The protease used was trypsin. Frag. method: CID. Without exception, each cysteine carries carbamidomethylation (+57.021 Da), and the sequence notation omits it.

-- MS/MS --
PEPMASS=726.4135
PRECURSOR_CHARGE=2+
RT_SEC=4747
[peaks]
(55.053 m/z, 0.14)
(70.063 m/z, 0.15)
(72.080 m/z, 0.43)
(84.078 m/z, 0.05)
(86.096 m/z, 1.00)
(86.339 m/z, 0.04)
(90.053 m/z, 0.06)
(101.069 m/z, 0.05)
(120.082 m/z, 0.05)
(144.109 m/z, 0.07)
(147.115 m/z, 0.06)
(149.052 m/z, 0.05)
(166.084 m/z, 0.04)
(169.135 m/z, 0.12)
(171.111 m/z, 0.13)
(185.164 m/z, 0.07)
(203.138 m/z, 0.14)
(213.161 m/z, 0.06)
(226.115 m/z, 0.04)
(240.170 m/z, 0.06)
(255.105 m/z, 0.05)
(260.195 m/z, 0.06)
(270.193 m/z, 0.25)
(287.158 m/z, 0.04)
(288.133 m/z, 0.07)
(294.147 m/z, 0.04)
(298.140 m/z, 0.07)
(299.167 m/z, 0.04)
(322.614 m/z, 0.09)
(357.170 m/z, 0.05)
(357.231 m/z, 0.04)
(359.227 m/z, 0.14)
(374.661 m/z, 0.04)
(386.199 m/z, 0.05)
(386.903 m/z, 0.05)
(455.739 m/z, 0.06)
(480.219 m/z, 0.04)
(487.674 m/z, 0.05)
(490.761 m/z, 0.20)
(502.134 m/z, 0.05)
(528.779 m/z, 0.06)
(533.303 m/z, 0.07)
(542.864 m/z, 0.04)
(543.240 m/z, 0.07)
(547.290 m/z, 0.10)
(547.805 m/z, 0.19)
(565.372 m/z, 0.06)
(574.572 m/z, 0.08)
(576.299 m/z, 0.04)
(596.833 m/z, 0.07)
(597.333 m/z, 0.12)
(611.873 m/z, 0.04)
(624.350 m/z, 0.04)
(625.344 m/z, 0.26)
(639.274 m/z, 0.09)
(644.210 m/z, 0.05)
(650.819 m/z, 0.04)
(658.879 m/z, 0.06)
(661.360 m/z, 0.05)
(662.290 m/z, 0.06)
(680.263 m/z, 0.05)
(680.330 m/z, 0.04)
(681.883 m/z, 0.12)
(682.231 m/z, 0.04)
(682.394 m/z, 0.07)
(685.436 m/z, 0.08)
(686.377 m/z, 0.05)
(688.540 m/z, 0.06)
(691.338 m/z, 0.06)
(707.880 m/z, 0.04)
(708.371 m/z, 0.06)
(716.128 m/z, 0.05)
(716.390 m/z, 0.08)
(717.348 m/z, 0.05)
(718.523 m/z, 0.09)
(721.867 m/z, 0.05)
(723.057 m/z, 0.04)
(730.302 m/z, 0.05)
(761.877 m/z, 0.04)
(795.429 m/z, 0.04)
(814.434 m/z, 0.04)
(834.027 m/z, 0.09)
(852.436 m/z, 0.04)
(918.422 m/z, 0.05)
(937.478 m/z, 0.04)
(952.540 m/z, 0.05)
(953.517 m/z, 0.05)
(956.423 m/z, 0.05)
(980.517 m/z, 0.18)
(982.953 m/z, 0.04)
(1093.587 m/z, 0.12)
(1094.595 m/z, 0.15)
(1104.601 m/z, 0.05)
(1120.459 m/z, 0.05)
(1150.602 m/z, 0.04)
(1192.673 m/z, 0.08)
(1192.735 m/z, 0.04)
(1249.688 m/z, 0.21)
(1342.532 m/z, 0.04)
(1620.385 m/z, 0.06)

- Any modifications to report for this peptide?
  No, nothing to report.

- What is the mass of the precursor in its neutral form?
  1450.812 Da = 2 × (m/z − 1.00728).

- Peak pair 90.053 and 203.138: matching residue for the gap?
  The gap comes to 113.085. The residue that fits is leucine or isoleucine (L/I), residue mass 113.084.

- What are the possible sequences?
  * RIPVVDDGGALVGIA (confident, 99%)

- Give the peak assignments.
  {"Imm-P": 70.063, "Imm-V": 72.080, "Imm-L/I": 86.096, "y1": 90.053, "int GI": 171.111, "y2": 203.138, "b2": 270.193, "int GGAL": 299.167, "y4": 359.227, "b10^2": 490.761, "b11^2": 547.290, "b5": 565.372, "b12^2": 596.833, "b13^2": 625.344, "b14^2": 681.883, "b7": 795.429, "b8": 852.436, "b10": 980.517, "b11": 1093.587, "b11 isotope": 1094.595, "b12": 1192.673, "b13": 1249.688}